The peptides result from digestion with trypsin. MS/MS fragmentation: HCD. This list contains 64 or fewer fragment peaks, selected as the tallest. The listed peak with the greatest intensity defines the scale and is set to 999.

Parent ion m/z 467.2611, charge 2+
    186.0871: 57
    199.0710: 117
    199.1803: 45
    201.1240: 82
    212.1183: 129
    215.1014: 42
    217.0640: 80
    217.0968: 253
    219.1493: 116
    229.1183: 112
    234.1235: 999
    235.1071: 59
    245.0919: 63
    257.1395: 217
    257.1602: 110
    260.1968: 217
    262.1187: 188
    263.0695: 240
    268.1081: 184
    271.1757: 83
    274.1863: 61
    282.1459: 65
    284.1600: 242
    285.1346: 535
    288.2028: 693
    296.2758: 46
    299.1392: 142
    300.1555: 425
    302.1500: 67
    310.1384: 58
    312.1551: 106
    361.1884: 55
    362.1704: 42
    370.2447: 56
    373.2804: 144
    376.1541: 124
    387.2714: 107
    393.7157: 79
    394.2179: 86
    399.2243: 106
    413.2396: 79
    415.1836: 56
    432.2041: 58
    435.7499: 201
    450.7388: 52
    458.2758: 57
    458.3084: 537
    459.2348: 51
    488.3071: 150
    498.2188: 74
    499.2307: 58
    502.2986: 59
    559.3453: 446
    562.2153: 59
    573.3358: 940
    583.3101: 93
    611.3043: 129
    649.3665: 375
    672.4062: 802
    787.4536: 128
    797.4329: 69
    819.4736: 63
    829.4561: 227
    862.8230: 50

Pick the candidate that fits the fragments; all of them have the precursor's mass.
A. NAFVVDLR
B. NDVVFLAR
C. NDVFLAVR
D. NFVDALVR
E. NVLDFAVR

Best fit: D

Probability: 99%
Peak assignments:
| m/z | ion |
|---|---|
| 234.1235 | a2 |
| 573.3358 | y5 |
| 672.4062 | y6 |
| 458.3084 | y4 |
| 300.1555 | int. DAL |
| 262.1187 | b2 |
| 257.1602 | y2-NH3 |
| 387.2714 | y3 |
| 399.2243 | int. VDAL |
| 245.0919 | b2-NH3 |
| 819.4736 | y7 |
| 274.1863 | y2 |
| 370.2447 | y3-NH3 |
| 361.1884 | b3 |
| 362.1704 | int. FVD |
Likely interfering peptide: M[Oxidation]DIADLLK, 2+, precursor 467.75. Ions: y2 260.1968, b2 263.0695, y3 373.2804, b3 376.1541, y4 488.3071, y5 559.3453, b5 562.2153, y7 787.4536